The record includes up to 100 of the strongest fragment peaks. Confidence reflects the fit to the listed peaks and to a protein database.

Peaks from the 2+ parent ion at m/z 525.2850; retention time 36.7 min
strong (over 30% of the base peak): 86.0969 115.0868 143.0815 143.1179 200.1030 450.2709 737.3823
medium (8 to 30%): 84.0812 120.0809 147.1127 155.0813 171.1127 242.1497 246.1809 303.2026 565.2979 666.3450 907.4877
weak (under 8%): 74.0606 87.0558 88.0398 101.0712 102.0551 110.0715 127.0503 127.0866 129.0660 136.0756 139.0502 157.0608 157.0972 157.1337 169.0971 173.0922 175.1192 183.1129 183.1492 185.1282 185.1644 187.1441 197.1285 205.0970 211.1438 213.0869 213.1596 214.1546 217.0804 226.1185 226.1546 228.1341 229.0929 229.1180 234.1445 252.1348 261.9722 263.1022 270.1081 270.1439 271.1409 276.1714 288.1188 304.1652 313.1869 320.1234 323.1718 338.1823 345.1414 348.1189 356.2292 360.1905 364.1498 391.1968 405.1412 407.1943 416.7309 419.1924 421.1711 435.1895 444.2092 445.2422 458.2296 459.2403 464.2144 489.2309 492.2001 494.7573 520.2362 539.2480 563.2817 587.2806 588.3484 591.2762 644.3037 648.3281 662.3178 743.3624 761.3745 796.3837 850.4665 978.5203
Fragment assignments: y1 +K = 147.11, y2 +V = 246.18, y3 +G = 303.20, y4 +F = 450.27, y5 +D = 565.30, y6 +T = 666.35, y7 +A = 737.38, y8 +L = 850.47, y9 +G = 907.49, y10 +A = 978.52, b2 +AA = 143.08, b3 +G = 200.10, b4 +L = 313.19, y7-H2O++ = 360.19, y8-H2O++ = 416.73, y9-H2O++ = 445.24, a2 = 115.09, AG-CO internal = 101.07, AG internal = 129.07, GL-CO internal = 143.12, AT-H2O internal = 155.08, GV internal = 157.10, LA-CO internal = 157.13, GL internal = 171.11, AT internal = 173.09, LA internal = 185.13, FG internal = 205.10, TD internal = 217.08, AGL internal = 242.15, DF internal = 263.10, ATD-H2O internal = 270.11, ATD internal = 288.12, FGV internal = 304.17, DFG internal = 320.12, TDF internal = 364.15, DFGV internal = 419.19, TDFG internal = 421.17, ATDF internal = 435.19, Imm-T = 74.06, Imm-K-NH3 = 84.08, Imm-L/I = 86.10, Imm-D = 88.04, Imm-F = 120.08
Matches:
* AAGLATDFGVK (99%)
PTMs: none
Error: +0.1 ppm
Share of listed intensity explained: 86%
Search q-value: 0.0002
Protein's organism: Canis lupus
Measured neutral mass: 1048.555 Da
Order taken from the database: none

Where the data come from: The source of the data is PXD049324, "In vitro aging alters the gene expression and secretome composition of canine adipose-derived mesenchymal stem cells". Sample organism: Canis lupus familiaris. 48 h serum-free DMEM conditioned medium; TCA/deoxycholate precipitation, DTT/IAA, trypsin digestion; EASY-nLC 1200 C18 2 h gradient; Q Exactive Plus DDA top-12. Recorded for this sample: strain: adipose-derived mesenchymal stem cells; material: secretome (conditioned culture medium); health: healthy donor; medium: serum-free DMEM low glucose, 48 h; extract: TCA/deoxycholate protein precipitation, trypsin digest. Proteins were proteolysed with trypsin. Instrument: Q Exactive Plus.